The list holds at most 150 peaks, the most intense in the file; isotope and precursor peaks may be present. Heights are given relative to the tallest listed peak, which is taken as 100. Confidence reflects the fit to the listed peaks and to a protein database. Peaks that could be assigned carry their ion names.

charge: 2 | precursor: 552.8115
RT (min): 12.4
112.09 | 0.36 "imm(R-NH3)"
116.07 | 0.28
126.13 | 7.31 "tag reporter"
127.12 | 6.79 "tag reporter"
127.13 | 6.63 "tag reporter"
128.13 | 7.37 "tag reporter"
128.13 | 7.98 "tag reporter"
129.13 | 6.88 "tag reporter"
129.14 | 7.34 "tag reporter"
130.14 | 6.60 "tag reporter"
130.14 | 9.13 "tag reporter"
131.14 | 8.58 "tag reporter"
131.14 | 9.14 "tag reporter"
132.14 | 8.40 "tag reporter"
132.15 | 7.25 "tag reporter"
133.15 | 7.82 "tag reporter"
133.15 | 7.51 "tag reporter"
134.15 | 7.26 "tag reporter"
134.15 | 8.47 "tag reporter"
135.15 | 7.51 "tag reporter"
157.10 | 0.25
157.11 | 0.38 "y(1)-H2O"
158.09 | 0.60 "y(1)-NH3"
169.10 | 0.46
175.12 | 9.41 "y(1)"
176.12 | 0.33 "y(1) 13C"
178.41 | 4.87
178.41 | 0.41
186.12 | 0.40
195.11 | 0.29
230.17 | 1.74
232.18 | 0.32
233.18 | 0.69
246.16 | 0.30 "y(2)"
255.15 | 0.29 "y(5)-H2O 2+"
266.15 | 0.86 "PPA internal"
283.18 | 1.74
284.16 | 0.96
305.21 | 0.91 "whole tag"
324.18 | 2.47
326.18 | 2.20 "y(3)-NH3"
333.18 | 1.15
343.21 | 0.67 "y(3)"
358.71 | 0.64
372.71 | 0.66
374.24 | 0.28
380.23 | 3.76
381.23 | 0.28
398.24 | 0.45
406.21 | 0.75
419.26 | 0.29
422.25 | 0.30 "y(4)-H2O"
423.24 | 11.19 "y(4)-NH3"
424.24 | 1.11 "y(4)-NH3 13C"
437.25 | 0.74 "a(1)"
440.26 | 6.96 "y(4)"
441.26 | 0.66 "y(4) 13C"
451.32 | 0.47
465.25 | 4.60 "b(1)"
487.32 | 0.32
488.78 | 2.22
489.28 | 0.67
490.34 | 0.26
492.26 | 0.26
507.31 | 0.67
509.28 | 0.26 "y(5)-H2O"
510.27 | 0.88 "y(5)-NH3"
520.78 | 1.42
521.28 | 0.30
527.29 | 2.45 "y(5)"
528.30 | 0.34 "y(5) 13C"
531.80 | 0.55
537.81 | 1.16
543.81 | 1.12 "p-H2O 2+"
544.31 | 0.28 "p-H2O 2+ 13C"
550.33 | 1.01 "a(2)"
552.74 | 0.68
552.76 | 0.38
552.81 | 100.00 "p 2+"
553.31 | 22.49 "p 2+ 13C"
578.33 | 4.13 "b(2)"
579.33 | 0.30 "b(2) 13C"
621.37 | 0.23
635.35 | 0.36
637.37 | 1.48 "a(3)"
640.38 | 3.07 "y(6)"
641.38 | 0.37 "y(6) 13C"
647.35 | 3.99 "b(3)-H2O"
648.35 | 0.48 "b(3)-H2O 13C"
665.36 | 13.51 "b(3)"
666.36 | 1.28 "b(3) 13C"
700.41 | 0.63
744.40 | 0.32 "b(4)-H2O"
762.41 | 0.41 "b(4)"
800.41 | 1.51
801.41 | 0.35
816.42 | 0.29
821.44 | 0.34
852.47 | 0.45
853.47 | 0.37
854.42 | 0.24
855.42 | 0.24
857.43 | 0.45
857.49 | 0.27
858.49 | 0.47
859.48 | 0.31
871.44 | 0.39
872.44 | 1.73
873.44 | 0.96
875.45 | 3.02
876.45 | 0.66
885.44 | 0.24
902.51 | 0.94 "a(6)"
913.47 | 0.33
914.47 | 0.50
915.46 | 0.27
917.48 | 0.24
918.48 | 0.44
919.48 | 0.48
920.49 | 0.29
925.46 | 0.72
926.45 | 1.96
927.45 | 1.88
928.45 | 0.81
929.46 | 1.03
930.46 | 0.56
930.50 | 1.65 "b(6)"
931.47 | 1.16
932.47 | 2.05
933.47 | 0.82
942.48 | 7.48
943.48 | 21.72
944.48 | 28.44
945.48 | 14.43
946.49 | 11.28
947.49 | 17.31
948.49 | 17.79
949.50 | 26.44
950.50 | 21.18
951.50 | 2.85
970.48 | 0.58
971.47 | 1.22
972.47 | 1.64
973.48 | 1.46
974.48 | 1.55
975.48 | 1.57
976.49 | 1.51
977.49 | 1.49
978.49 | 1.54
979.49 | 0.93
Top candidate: (tmtpro)-C(cam)ISPPAR
Estimated probability: 50%
Other possibilities: none found

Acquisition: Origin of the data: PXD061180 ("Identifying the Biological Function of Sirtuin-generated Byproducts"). Sample from Homo sapiens. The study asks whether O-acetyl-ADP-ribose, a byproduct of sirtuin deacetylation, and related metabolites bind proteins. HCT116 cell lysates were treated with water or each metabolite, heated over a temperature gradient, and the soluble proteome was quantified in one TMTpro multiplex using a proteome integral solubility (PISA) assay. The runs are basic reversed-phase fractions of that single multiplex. Digest: trypsin. Run on Orbitrap Fusion Lumos, fragmented with HCD.